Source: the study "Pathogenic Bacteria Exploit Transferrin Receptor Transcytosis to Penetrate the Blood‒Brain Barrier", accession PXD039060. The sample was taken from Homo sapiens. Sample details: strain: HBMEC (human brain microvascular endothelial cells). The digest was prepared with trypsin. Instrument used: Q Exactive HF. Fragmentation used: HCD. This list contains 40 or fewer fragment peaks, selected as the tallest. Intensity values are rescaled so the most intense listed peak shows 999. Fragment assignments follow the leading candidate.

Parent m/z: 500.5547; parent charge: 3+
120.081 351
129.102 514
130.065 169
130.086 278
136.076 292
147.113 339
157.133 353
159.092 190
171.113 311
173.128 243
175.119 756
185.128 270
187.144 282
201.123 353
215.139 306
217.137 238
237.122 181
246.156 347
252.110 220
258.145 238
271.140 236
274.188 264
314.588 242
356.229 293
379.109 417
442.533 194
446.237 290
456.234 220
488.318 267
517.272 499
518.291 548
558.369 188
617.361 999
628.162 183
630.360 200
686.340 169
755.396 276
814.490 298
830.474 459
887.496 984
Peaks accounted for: 136.08 Y immonium | 175.12 y1 | 246.16 y2 | 314.59 b5++ | 379.11 b6++ | 442.53 y11+++ | 446.24 y4 | 517.27 y5 | 628.16 b5 | 630.36 y6
Proposed peptide: SSHYDELLAAEAR + a calcium ion in place of two protons (+37.947 Da) (site open) (high)
Source protein: Staphylococcal nuclease domain-containing protein 1 (SND1, Q7KZF4); Position in protein: 473-485; Organism: Homo sapiens